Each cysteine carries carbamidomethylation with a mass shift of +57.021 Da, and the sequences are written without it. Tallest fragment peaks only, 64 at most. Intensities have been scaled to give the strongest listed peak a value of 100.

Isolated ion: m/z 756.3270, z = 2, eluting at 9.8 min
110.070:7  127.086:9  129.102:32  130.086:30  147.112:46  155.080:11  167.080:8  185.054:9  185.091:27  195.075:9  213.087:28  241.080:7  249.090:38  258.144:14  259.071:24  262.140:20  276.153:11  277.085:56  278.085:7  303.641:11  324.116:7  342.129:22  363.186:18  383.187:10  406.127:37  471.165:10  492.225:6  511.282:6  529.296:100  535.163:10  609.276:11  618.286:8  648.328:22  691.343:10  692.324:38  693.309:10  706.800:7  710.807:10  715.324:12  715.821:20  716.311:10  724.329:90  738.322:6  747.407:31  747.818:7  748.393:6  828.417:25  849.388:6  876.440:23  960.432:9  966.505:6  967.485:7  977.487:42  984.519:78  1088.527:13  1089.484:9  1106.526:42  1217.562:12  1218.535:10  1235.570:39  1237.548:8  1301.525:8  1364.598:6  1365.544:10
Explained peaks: 724.329 -> precursor-CH4SO++ | 277.085 -> b2 | 147.112 -> y1 | 1106.526 -> y9 | 977.487 -> y8 | 1235.570 -> y10 | 249.090 -> a2 | 406.127 -> b3 | 129.102 -> y1-H2O | 130.086 -> y1-NH3 | 213.087 -> b2-CH4SO | 259.071 -> b2-H2O | 876.440 -> y7 | 342.129 -> b3-CH4SO | 648.328 -> y5 | 363.186 -> y3 | 258.144 -> y2-H2O | 1088.527 -> y9-H2O | 1217.562 -> y10-H2O | 609.276 -> y10-H2O++ | 276.153 -> y2 | 1365.544 -> b11 | 535.163 -> b4 | 1218.535 -> y10-NH3 | 618.286 -> y10++ | 747.818 -> precursor-NH3++ | 1364.598 -> y11 | 492.225 -> y4
Proposed peptides:
1. M(ox)EEETEVRESEK - near certain, 99%
Calculated monoisotopic mass: 1510.6457 Da
Precursor error: -4.1 ppm
Share of listed intensity explained: 55%
Backbone bonds with an ion: 10 of 11
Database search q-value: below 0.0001
Source protein: Pinin (PNN, Q9H307)
Organism: Homo sapiens
Measured neutral mass: 1510.639 Da

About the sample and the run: Species listed for the study: Caenorhabditis elegans and Homo sapiens. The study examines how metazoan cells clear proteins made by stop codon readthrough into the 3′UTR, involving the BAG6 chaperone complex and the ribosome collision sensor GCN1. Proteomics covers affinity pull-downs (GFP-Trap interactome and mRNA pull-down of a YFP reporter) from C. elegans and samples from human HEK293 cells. Cleavage enzyme: trypsin. Instrument: Q Exactive HF; fragmentation: HCD.